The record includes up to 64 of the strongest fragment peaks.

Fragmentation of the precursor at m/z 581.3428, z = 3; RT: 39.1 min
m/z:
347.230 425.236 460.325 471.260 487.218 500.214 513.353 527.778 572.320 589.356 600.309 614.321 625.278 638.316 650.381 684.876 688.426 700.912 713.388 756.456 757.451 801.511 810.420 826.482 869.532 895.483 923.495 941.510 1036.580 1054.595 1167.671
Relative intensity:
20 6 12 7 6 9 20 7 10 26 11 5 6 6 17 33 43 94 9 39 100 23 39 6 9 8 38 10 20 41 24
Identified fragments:
y_3: 347.23
y_5: 589.36
y_6: 688.43
y_7: 801.51
y_11++: 650.38
y_12++: 700.91
y_13++: 757.45
b_6: 713.39
b_8: 941.51
b_8++: 471.26
b_9: 1054.60
b_4-H2O: 425.24
b_7-H2O: 810.42
b_8-H2O: 923.50
b_9-H2O: 1036.58
Proposed peptide: EVITNRDILVELLSK (99%)
Molecular formula: C77H136N20O25; Monoisotopic mass: 1740.9985 Da; Bond coverage: 8 of 14; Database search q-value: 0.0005

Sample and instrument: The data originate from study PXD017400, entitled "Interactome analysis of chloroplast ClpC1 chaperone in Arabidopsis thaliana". This sample is of Arabidopsis thaliana origin. Strep-Tactin XT affinity purification, SDS-PAGE, 6 gel slices per lane, in-gel trypsin digestion, nanoLC C18 100 min gradient, Q Exactive data-dependent MS/MS. Recorded for this sample: material: rosette leaf, StrepTactin affinity eluate. Proteolysis: trypsin. Mass spectrometer used: Q Exactive.